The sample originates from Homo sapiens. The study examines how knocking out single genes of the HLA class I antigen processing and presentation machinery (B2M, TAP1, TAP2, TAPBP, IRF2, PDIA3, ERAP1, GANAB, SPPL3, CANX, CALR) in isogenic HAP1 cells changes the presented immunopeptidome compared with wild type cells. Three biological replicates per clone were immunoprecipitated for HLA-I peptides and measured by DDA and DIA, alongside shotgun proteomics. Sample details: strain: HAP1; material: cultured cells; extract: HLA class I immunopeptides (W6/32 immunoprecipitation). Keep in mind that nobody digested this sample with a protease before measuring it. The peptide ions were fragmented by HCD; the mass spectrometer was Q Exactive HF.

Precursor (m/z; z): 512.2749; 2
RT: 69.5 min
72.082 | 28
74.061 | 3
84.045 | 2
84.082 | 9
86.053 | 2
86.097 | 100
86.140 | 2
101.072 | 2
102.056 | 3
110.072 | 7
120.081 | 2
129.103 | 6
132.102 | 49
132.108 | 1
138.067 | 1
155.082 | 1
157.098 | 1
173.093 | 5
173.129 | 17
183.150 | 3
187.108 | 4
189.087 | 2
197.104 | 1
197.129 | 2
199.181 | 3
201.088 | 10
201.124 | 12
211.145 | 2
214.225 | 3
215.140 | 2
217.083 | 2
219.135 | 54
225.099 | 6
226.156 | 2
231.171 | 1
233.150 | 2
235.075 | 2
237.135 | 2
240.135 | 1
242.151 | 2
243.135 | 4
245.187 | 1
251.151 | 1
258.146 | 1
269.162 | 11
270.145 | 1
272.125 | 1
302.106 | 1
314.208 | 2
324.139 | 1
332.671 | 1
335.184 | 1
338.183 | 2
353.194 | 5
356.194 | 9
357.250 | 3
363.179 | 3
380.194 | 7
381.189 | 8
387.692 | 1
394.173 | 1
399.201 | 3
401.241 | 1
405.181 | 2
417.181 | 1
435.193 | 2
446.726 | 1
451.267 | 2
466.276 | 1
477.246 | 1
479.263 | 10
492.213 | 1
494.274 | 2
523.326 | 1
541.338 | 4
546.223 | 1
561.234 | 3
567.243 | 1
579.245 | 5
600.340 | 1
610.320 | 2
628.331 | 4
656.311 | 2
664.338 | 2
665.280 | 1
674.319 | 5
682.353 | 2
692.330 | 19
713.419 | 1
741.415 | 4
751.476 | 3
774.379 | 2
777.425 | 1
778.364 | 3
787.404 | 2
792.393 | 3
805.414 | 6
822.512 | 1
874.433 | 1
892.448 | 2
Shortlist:
- KEM[+15.9949]SSIISL: 99%
Modified residues: oxidation on M3; Formula: C43H78N10O16S; Monoisotopic mass: 1022.5318 Da; Mass error: +3.4 ppm; Source protein: Centromere protein F (CENPF, P49454); Protein positions: 956-964; Protein's organism: Homo sapiens; Stretches of unproven order: K1-E2
Fragment annotation: Imm-L/I (86.097), y2 (219.135), y1 (132.102), b6 (692.330), y2-H2O (201.124), Imm-K-NH3 (84.082), b7 (805.414), b6-H2O (674.319), b5 (579.245), b6-CH4SO (628.331), b7-CH4SO (741.415), b5-H2O (561.234), Imm-E (102.056), Imm-E-H2O (84.045), a6 (664.338), y3-H2O (314.208), b7-H2O (787.404), int(M[+15.9949]S) (235.075), int(M[+15.9949]SSI) (435.193), b3 (405.181), b8 (892.448), b2 (258.146), b8²⁺ (446.726), b4 (492.213), b8-H2O (874.433), int(SSII) (401.241), b2-H2O (240.135)